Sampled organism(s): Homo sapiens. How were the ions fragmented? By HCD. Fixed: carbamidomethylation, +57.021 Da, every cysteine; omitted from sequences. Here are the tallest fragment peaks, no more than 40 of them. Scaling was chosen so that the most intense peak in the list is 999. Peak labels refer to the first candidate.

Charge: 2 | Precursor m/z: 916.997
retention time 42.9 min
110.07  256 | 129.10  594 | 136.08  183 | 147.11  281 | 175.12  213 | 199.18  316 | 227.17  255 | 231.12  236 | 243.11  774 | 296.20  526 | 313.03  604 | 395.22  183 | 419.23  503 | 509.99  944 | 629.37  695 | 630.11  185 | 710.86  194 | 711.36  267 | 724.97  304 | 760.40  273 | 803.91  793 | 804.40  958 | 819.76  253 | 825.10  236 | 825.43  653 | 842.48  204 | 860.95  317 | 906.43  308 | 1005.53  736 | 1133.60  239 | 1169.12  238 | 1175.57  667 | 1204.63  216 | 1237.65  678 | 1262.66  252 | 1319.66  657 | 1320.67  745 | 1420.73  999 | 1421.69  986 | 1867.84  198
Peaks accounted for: 1420.73 y13, 804.40 y15 2+ 13C, 803.91 y15 2+, 1320.67 y12 13C, 1005.53 y9, 629.37 y6, 1319.66 y12, 129.10 y1-H2O, 296.20 b3-H2O, 419.23 y4, 199.18 a2, 147.11 y1, 760.40 y14 2+, 711.36 y13 2+ 13C, 227.17 b2, 1262.66 y11, 1133.60 y10, 1204.63 b11, 842.48 y8, 710.86 y13 2+, 136.08 imm. Y
Candidate peptides:
#1 LLSVTGEQYGRPISGQK (confidence 99%)
Modified residues: none; Theoretical neutral mass: 1831.9792 Da; Intensity explained: 55%; Protein match: Stromal cell-derived factor 2 (SDF2, Q99470); Species: Homo sapiens; Order not fixed by the main ion series: G10-R11, P12-I13, S14-Q16